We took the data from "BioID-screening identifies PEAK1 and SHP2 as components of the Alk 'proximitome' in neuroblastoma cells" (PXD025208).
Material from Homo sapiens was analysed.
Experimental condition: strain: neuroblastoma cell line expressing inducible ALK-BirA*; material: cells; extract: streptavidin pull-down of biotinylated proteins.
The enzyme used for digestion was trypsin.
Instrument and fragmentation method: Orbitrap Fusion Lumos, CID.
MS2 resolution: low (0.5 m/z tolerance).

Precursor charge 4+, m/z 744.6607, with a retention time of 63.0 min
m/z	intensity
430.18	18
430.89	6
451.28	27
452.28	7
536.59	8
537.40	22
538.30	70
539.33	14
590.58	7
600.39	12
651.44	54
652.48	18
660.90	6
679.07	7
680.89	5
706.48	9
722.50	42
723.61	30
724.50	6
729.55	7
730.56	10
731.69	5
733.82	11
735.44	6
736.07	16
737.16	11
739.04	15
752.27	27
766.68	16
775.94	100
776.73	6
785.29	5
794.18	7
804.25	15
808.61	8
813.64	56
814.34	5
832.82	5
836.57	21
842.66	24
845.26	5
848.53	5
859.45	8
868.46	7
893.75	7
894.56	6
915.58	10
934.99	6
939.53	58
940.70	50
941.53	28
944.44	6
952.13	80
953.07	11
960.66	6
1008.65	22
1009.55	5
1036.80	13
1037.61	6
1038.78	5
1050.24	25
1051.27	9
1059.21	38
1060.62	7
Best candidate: [TMTpro]-SAFEEEGK[TMTpro]ETADITHALSK[TMTpro] (99%)
Chemical formula: C112[13C]21H214N26[15N]6O43
Calculated mass: 2974.6069 Da
Error: +2.3 ppm
Share of listed intensity explained: 54%
Source protein: Rab3 GTPase-activating protein catalytic subunit (RAB3GAP1, Q15042)
Location: 348-366
Species: Homo sapiens
Observed mass: 2974.614 Da
Residues the ladder does not order: S1-E5, E6-E9, T10-D12
Fragment assignments: 775.94 b_16^3, 952.13 b_12^2, 538.30 y_2, 813.64 b_17^3, 651.44 y_3, 722.50 y_4, 1059.21 b_14^2, 752.27 b_15^3, 451.28 y_1, 1050.24 b_14-18^2, 537.40 y_7^2, 1008.65 b_13^2, 652.48 y_3+i, 539.33 y_2+i, 859.45 y_5 or b_10^2, 808.61 b_9^2, 868.46 b_5, 452.28 y_1+i, 960.66 y_6, 680.89 y_10^2